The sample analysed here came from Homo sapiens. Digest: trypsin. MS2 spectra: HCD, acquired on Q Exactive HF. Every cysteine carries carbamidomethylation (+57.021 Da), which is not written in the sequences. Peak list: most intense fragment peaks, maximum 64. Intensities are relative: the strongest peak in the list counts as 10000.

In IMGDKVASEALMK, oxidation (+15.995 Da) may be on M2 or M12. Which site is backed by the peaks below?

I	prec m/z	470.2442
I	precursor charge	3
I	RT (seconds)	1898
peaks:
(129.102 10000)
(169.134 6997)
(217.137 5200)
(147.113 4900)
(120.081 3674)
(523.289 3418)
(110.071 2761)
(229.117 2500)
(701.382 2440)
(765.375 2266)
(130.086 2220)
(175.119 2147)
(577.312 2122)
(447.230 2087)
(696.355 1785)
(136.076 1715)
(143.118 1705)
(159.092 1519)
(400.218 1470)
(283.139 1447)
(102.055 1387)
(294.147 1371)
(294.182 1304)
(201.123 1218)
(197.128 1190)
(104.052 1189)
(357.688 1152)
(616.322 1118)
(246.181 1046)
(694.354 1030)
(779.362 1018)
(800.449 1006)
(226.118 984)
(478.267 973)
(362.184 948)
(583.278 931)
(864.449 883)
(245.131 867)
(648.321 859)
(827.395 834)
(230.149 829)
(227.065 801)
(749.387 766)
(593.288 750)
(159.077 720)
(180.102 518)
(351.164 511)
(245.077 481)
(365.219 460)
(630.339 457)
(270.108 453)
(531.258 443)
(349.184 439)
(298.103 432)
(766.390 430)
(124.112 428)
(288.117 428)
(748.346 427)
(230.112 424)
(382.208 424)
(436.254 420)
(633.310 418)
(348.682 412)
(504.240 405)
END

The residue carrying it is M12: IMGDKVASEALM[Oxidation]K. Placement on M12 fits y2+ at 294.147, y6+ at 694.354 and y7+ at 765.375; placement on M2 does not.

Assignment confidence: 99%
Explained peaks: 129.102 -> y1-H2O+; 217.137 -> a2+; 147.113 -> y1+; 701.382 -> y7-CH4SO+; 765.375 -> y7+; 130.086 -> y1-NH3+; 400.218 -> int. GDKV; 102.055 -> immonium E; 294.147 -> y2+; 104.052 -> immonium M; 616.322 -> y12-CH4SO++; 694.354 -> y6+; 800.449 -> y8-CH4SO+; 478.267 -> y4+; 864.449 -> y8+; 245.131 -> b2+; 648.321 -> y12++; 230.149 -> y2-CH4SO+; 270.108 -> int. ASE-H2O; 349.184 -> b7-H2O++; 288.117 -> int. ASE; 748.346 -> y7-NH3+